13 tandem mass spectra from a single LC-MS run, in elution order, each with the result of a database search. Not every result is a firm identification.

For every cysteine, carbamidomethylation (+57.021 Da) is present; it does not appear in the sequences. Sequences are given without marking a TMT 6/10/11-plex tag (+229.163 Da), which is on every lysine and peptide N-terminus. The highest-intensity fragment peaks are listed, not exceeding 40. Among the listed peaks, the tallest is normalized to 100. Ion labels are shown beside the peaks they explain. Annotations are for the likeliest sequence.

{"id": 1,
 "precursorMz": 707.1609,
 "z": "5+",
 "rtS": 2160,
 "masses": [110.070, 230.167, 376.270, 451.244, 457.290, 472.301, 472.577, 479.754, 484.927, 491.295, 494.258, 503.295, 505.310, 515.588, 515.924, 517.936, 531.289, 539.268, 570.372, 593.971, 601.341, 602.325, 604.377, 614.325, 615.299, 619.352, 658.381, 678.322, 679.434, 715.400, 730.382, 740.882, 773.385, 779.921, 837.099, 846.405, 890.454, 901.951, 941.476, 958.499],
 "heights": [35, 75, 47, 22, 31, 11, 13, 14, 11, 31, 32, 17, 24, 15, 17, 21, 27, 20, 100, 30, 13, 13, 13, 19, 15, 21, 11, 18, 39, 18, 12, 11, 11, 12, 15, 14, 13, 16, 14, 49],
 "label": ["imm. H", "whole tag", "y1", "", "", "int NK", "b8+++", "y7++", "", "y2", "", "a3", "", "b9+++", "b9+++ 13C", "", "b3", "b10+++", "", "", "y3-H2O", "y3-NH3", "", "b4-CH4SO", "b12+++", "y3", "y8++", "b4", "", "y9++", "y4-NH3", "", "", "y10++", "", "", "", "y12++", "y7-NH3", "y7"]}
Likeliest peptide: DSVM[Oxidation]HQKDEALDEENKPGGQQDK with an M+1 precursor
Est. probability: 0.95
Not ruled out: none close
Backbone bonds with an ion: 14 of 22
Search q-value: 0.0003
Taxon: Mus musculus

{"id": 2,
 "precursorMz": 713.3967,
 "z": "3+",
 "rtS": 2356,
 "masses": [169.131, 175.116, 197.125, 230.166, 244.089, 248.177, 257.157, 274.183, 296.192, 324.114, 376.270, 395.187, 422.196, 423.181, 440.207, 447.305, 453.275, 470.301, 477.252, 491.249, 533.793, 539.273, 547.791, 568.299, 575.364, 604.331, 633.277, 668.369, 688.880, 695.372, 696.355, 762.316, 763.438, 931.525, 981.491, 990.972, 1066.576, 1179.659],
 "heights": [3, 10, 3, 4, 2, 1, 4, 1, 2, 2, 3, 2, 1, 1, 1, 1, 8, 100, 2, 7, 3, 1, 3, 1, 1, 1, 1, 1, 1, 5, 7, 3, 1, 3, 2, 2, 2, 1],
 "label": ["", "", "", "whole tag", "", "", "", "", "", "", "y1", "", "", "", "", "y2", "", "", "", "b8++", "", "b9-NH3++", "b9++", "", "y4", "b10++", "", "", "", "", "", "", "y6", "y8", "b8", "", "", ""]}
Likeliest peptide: D[Dehydrated]GRGAAQNIIPASTGAAK
Est. probability: 0.35
Not ruled out: none close

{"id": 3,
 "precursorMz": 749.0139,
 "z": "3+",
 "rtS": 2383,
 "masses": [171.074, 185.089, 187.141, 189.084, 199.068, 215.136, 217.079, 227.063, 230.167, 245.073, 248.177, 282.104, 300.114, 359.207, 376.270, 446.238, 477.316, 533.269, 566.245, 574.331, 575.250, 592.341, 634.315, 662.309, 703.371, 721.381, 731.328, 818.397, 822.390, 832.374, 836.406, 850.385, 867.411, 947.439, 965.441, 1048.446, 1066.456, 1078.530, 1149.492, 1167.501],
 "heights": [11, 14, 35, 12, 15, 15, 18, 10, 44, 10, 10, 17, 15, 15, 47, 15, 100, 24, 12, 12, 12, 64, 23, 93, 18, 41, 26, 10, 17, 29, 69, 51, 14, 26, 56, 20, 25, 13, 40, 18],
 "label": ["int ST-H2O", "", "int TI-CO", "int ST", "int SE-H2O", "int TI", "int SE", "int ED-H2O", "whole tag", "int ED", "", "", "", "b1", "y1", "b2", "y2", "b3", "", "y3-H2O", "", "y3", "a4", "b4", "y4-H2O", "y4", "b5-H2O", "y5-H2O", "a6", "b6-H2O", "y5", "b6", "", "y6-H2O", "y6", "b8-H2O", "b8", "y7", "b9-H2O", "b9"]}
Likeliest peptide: ESSESTN[Deamidated]TTIEDEDTK
Est. probability: 0.95
Not ruled out: none close
Error: -14.9 ppm
Backbone bonds with an ion: 13 of 15
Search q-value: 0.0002
Taxon: Mus musculus

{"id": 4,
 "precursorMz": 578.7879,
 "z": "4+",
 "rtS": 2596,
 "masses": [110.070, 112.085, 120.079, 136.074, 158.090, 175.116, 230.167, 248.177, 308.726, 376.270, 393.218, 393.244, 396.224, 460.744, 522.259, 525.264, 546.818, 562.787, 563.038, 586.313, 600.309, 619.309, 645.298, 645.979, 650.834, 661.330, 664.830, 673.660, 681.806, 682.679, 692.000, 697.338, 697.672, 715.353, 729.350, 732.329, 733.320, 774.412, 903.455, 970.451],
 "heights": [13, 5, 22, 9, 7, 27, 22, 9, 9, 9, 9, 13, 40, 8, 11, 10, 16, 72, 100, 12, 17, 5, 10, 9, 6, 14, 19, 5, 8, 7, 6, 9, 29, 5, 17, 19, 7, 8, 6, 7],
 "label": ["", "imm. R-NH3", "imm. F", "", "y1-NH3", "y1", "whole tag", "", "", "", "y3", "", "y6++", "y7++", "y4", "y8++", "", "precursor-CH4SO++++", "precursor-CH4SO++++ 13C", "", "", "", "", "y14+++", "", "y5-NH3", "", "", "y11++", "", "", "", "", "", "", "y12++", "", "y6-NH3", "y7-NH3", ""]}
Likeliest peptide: M[Oxidation]KDTDS[Dehydrated]EEEIREAFR
Est. probability: 0.45
Not ruled out: M[Oxidation]KDTD[Dehydrated]SEEEIREAFR (0.25); M[Oxidation]KDTDSE[Dehydrated]EEIREAFR (0.15); M[Oxidation]KDT[Dehydrated]DSEEEIREAFR (0.05)
Too few site-determining ions to place the modification firmly.

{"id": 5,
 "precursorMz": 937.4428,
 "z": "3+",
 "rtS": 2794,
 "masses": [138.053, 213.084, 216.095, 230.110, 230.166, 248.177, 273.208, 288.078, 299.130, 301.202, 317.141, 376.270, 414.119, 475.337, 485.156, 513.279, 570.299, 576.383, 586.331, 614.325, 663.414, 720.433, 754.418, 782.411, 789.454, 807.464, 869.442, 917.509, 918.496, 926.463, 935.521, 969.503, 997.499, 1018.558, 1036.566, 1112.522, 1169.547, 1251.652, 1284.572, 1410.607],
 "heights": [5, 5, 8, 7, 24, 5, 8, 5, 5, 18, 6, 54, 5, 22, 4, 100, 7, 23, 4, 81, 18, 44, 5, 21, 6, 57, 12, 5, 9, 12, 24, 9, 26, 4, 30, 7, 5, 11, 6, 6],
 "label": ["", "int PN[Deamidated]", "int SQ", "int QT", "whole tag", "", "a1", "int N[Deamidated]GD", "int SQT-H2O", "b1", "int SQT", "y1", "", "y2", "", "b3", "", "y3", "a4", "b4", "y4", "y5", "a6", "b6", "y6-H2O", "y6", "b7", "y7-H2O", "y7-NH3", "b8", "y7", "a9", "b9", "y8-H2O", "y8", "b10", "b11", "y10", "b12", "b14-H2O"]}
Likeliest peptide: APN[Deamidated]TPASGAN[Deamidated]GDGSMSQTQSGSTVK
Est. probability: 0.98
Not ruled out: none close
Error: -13.4 ppm
Backbone bonds with an ion: 19 of 24
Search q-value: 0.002
Taxon: Achromobacter lyticus

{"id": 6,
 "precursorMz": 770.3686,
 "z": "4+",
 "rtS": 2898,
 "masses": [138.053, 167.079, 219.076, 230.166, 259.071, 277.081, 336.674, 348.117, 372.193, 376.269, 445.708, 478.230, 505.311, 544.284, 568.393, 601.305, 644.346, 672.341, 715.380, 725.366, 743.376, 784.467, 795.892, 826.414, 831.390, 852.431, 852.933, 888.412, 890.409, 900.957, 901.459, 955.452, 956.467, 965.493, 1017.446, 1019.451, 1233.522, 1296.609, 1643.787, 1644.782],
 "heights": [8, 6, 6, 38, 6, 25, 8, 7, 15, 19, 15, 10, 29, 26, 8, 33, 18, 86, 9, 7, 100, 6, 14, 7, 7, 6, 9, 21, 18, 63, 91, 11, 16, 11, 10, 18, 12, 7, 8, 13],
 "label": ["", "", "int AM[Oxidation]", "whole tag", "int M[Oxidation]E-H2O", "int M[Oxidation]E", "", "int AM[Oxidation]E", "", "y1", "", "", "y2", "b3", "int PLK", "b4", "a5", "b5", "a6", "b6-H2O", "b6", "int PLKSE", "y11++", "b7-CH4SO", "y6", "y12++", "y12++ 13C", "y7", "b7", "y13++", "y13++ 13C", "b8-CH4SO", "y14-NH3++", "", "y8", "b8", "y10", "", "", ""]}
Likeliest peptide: AQDGAAM[Oxidation]EMQPLKSEEGGD[Dehydrated]GDEK
Est. probability: 0.45
Not ruled out: AQDGAAM[Oxidation]EMQPLKSEEGGDGD[Dehydrated]EK (0.45)
Too few site-determining ions to place the modification firmly.
Taxon: Mus musculus

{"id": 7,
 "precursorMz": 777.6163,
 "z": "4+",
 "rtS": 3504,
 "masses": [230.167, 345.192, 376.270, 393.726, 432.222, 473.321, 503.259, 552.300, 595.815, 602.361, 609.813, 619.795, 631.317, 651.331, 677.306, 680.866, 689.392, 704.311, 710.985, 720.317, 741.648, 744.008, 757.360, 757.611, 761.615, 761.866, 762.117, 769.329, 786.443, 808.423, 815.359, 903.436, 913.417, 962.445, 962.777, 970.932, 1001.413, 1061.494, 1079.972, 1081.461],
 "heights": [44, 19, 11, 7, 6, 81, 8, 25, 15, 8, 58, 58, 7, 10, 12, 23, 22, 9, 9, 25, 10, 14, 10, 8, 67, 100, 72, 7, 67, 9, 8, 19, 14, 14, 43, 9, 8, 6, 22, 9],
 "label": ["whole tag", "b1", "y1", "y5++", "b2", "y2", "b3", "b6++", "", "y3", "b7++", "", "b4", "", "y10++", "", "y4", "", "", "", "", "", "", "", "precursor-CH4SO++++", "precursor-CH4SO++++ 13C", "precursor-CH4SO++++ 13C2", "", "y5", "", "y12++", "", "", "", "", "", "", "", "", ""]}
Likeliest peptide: DSAQKDDM[Oxidation]IFEDCGNVPSEPK with a sodium ion in place of a proton (+21.982 Da); the site is not settled
Est. probability: 0.90
Not ruled out: none close
Taxon: Mus musculus

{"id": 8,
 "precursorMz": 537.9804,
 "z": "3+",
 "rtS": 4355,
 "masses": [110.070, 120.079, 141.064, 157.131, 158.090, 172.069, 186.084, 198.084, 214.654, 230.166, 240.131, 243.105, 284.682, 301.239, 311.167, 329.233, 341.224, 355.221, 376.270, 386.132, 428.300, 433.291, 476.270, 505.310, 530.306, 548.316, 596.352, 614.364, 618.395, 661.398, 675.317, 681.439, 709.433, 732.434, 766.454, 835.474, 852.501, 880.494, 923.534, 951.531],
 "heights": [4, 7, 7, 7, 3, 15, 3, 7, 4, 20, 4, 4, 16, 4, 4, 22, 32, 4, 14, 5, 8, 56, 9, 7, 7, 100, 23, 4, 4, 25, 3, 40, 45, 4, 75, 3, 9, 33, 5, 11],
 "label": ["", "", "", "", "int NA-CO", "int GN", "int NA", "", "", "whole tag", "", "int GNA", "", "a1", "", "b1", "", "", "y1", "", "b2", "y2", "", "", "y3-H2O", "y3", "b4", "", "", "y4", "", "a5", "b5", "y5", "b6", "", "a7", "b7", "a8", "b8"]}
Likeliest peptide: VVD[Dehydrated]ALGNAIDGK
Est. probability: 0.90
Not ruled out: none close
Error: -12.6 ppm
Backbone bonds with an ion: 10 of 11
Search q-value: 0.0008
Taxon: Mus musculus

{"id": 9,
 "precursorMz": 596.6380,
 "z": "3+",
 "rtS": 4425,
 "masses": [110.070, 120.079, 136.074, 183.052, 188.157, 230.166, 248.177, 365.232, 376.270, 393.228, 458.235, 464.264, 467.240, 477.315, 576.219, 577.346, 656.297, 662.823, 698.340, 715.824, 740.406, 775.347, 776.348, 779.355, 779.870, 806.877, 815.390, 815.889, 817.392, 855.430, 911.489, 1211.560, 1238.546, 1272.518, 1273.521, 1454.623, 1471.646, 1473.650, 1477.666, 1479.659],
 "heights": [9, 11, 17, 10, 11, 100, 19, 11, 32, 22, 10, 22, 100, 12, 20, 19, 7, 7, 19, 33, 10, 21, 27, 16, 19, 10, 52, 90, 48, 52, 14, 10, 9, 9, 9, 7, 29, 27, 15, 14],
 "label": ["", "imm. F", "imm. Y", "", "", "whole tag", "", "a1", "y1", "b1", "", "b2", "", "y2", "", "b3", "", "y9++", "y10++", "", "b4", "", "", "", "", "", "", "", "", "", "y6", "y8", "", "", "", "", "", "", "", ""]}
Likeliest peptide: YALYDASFETK + a sodium ion in place of a proton (+21.982 Da) (site open)
Est. probability: 0.90
Not ruled out: none close
Taxon: Mus musculus

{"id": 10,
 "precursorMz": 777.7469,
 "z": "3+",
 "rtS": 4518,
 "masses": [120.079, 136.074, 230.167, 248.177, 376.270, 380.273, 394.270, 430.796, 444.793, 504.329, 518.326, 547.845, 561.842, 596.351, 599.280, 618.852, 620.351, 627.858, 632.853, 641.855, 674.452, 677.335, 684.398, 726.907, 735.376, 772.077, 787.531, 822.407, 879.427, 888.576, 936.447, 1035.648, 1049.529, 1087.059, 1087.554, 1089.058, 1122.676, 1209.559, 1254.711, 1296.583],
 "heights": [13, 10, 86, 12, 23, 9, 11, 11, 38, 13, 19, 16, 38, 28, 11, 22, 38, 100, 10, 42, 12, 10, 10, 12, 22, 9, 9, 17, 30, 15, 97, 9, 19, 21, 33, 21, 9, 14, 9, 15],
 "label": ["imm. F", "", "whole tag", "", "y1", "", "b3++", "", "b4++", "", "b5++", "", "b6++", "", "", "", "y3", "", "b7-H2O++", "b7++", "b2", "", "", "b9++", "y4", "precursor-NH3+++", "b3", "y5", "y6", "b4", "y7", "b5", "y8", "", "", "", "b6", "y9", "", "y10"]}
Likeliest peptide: SKLTFSCLGGSDN[Ammonia-loss]FK
Est. probability: 0.75
Not ruled out: none close

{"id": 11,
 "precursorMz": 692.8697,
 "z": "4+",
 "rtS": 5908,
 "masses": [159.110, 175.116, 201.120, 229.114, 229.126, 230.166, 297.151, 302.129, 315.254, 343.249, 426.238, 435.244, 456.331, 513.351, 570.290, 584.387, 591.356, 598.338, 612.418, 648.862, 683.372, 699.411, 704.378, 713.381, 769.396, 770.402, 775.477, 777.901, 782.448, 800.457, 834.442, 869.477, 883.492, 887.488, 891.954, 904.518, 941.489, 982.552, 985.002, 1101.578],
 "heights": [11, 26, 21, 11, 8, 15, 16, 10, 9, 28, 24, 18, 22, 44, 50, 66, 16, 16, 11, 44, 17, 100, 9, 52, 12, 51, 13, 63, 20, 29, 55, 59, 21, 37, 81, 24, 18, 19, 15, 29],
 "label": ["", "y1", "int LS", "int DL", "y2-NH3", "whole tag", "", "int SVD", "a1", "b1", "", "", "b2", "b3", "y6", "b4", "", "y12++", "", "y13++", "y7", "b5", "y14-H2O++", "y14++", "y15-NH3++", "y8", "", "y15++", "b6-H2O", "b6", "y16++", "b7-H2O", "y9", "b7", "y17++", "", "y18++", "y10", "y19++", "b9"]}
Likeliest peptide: ILGADTSVDLEETGRVLSIGD[Dehydrated]GIAR
Est. probability: 0.85
Not ruled out: none close
Error: -15.2 ppm
Backbone bonds with an ion: 19 of 24
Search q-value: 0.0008
Taxon: Mus musculus

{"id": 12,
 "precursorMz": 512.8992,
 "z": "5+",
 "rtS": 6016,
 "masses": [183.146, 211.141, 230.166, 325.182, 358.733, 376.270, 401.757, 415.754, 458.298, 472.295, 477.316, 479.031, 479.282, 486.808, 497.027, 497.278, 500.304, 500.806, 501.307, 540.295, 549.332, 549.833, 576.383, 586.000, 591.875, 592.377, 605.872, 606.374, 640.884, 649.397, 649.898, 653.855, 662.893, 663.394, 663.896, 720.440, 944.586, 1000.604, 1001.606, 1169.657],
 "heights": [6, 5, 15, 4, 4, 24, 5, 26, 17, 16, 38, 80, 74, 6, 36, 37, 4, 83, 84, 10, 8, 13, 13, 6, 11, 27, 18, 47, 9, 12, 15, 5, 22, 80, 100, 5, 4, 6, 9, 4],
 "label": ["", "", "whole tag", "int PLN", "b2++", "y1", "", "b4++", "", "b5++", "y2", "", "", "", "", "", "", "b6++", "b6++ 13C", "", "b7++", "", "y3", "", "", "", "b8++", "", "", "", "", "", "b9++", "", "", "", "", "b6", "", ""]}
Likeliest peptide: KEGGLGPLNIPLLADVTK with a calcium ion in place of two protons (+37.947 Da); the site is not settled
Est. probability: 0.90
Not ruled out: none close
Taxon: Mus musculus

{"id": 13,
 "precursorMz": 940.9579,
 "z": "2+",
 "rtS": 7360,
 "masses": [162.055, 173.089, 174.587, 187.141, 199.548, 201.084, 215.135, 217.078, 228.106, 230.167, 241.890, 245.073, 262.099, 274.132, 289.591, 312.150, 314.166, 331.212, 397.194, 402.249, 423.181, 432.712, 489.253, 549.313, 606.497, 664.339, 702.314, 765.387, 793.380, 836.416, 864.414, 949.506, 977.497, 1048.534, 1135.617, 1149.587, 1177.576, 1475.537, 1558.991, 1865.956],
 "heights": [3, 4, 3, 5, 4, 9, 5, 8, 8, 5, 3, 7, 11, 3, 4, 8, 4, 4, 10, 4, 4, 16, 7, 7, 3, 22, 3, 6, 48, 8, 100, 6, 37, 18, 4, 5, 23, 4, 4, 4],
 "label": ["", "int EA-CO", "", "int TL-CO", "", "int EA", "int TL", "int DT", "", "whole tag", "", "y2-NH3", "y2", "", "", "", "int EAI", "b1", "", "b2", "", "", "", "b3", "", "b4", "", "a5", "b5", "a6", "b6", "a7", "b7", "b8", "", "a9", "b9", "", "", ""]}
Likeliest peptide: TAFDEAIAELDTLNE
Est. probability: 0.99
Not ruled out: none close
Error: -12.8 ppm
Backbone bonds with an ion: 10 of 14
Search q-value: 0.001

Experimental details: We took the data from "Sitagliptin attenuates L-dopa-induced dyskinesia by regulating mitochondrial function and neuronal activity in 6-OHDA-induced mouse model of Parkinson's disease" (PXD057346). The analysed material came from Mus musculus. Striatal proteins digested on S-Trap with trypsin/LysC, TMT 11-plex labelled, pooled, high-pH reversed-phase fractionated into 24 fractions; nanoLC on C18 with Orbitrap Exploris 240 plus FAIMS Pro (CV -45/-60), HCD MS/MS. Recorded for this sample: run type: fraction series; material: striatum; mixed conditions: vehicle + L-dopa and sitagliptin + L-dopa; fraction: fraction 01. The proteins had been digested by trypsin. The mass spectrometer used was Orbitrap Exploris 240, with HCD as the fragmentation method.